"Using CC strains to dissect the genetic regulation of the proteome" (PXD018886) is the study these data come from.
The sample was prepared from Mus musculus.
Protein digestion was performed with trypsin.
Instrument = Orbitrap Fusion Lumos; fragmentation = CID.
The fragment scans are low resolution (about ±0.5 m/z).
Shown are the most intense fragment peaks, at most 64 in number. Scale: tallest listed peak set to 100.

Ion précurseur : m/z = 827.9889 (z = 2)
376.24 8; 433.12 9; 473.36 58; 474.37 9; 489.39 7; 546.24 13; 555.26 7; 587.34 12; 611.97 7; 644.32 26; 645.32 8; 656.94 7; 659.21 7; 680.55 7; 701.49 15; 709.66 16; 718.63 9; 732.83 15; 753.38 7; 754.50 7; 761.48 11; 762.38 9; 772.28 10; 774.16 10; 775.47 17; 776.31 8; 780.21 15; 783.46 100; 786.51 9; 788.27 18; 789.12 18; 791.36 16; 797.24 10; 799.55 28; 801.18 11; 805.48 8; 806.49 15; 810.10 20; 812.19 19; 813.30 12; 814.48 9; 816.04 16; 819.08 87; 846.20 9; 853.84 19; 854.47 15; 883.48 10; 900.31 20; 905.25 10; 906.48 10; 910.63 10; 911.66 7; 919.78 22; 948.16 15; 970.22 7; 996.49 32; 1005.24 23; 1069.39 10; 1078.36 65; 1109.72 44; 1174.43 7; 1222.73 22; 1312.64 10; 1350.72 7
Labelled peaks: y1 376.24 | y3 546.24 | b6 883.48 | b7 996.49 | b8 1109.72 | b8^2 555.26 | b9 1222.73 | b9^2 611.97 | y5-H2O 754.50 | y10-H2O 1350.72 | parent-H2O^2 819.08
First choice: (+229.16)-GLGEC(+57.02)HLLLGK(+229.16) [very likely, 95%]
PTMs: a TMT 6/10/11-plex tag on the N-terminus, carbamidomethylation on C5 and a TMT 6/10/11-plex tag on K11
Monoisotopic mass: 1653.9642 Da
Error: -0.6 ppm
Intensity explained: 22%
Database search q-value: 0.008
Neutral mass: 1653.963 Da
Stretches of unproven order: G1-H6